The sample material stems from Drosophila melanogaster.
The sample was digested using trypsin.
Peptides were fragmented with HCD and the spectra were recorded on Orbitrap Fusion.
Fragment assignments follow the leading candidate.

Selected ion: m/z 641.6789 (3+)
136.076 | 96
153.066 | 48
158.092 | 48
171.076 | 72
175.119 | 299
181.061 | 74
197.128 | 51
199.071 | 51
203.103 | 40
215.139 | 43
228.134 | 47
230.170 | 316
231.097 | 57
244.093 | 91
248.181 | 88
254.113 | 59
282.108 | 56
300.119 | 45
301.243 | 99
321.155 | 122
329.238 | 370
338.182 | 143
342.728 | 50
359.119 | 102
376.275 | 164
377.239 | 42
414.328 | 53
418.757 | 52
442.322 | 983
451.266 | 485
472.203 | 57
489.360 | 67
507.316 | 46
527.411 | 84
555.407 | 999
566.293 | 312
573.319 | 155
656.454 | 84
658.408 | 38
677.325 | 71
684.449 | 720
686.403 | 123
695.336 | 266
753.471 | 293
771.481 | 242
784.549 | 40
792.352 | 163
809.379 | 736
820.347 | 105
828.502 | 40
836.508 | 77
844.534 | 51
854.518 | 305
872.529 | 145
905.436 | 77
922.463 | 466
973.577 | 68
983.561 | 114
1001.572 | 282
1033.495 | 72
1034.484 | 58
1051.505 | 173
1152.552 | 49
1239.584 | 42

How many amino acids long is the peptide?
14 residues in total.

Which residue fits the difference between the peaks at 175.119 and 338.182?
The observed gap, 163.063, agrees with the residue mass of tyrosine (Y), 163.063.

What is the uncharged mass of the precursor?
A neutral mass of 1922.015 Da follows from (m/z − 1.00728) × 3.

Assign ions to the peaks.
mz,ion
136.08,Imm-Y
158.09,y1-NH3
175.12,y1
203.10,internal TE-CO
228.13,internal LN
230.17,tag ion
231.10,internal TE
244.09,internal NE
301.24,a1
321.16,y2-NH3
329.24,b1
338.18,y2
359.12,internal NED
414.33,a2
442.32,b2
451.27,y3
472.20,internal LNED
527.41,a3
555.41,b3
566.29,y4
656.45,a4
677.33,y5-H2O
684.45,b4
695.34,y5
753.47,b5-H2O
771.48,b5
792.35,y6-NH3
809.38,y6
844.53,a6
854.52,b6-H2O
872.53,b6
905.44,y7-NH3
922.46,y7
973.58,a7
983.56,b7-H2O
1001.57,b7
1033.50,y8-H2O
1034.48,y8-NH3
1051.51,y8
1152.55,y9
1239.58,y10

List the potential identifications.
{"[+229.1629]-VLIESTELNEDLYR": 0.99}

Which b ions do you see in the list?
b1, b2, b3, b4, b5, b6 and b7.

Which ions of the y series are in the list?
y1, y2, y3, y4, y5, y6, y7, y8, y9 and y10.